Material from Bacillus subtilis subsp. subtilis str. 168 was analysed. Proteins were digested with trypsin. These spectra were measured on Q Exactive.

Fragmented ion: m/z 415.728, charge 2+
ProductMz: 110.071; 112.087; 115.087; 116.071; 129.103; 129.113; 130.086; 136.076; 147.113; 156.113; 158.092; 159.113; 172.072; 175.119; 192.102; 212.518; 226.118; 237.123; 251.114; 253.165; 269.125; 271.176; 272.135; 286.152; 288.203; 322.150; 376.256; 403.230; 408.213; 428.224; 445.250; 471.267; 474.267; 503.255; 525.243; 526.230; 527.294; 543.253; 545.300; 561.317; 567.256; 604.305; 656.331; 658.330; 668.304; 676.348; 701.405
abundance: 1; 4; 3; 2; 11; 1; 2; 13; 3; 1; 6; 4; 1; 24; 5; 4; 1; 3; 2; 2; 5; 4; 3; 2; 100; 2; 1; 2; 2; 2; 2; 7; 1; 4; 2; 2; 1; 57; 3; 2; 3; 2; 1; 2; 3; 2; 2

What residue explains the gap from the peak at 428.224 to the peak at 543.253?
The gap comes to 115.029. The residue that fits is aspartate (D), residue mass 115.027.

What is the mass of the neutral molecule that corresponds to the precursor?
First m/z − 1.00728, then × 2: 829.441 Da.

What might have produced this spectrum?
ERAADIR (very strong)

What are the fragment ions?
112.087	imm R-17
129.113	imm R
158.092	y1-17
175.119	y1
269.125	b2-17
271.176	y2-17
272.135	b5^2
286.152	b2
288.203	y2
403.230	y3
428.224	b4
474.267	y4
525.243	b5-18
526.230	b5-17
527.294	y5-18
543.253	b5
545.300	y5
656.331	b6
701.405	y6